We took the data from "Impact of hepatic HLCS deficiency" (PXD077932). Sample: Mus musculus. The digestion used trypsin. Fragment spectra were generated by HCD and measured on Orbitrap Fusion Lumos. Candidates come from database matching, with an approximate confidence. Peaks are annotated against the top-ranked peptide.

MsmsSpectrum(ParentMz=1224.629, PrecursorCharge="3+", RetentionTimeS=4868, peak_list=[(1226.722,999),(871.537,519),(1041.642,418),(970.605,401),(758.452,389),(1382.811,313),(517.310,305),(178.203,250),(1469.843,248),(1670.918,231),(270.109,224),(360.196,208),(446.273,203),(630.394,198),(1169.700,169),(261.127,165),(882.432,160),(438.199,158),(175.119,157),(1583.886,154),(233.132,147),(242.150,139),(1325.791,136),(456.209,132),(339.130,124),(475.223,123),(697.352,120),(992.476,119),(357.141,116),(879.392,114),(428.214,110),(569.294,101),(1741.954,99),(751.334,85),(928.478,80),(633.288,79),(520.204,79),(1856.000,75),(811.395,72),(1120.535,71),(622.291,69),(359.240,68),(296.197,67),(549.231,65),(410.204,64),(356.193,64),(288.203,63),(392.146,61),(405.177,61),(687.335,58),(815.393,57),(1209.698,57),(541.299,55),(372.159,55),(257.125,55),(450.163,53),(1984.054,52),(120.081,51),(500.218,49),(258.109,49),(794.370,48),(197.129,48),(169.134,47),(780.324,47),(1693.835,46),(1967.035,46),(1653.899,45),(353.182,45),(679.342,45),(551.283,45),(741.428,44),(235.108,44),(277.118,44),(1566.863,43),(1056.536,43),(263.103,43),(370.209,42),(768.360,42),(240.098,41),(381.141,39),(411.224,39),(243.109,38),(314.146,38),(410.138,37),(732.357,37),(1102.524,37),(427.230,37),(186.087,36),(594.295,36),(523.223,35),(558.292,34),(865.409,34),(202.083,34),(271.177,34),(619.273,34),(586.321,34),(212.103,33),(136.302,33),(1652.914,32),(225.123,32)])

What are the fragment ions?
y1 +R (175.12), y2 +L (288.20), y3 +A (359.24), y4 +S (446.27), y5 +A (517.31), y6 +I (630.39), y7 +Q (758.45), y8 +I (871.54), y9 +V (970.61), y10 +A (1041.64), y11 +Q (1169.70), y12 +G (1226.72), y13 +V (1325.79), y14 +G (1382.81), y15 +S (1469.84), y16 +N (1583.89), y17 +S (1670.92), y18 +A (1741.95), y19 +N (1856.00), y20 +Q (1984.05), b2 +M[+15.9949]L (261.13), b3 +V (360.20), b4 +D (475.22), b5 +F (622.29), b6 +E (751.33), b7 +Q (879.39), b8 +L (992.48), b9 +Q (1120.54), y2-NH3 (271.18), y7-NH3 (741.43), y12-NH3 (1209.70), y16-NH3 (1566.86), y17-H2O (1652.91), y17-NH3 (1653.90), y20-NH3 (1967.04), b2-CH4SO (197.13), b3-CH4SO (296.20), b4-CH4SO (411.22), b5-CH4SO (558.29), b6-CH4SO (687.34), b7-CH4SO (815.39), b8-CH4SO (928.48), b9-CH4SO (1056.54), b9-H2O (1102.52), a2 (233.13), a5 (594.30), internal NA (186.09), internal SN (202.08), internal DF-CO (235.11), internal EQ-H2O (240.10), internal QL (242.15), internal QN (243.11), internal GQA (257.13), internal EQ (258.11), internal DF (263.10), internal PGD (270.11), internal FE (277.12), internal QNA (314.15), internal IQN (356.19), internal PGDS (357.14), internal QLQ (370.21), internal DFE (392.15), internal FEQ (405.18), internal IQNA (427.23), internal PGDSV (456.21), internal DFEQ (520.20), internal PGDSVI (569.29), imm F (120.08)

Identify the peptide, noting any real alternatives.
1. M[+15.9949]LVDFEQLQPGDSVIQNASNSGVGQAVIQIASALR	99%

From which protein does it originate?
Enoyl-[acyl-carrier-protein] reductase, mitochondrial (Mecr, Q9DCS3), residues 174 to 208.

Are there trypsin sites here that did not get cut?
No site was missed.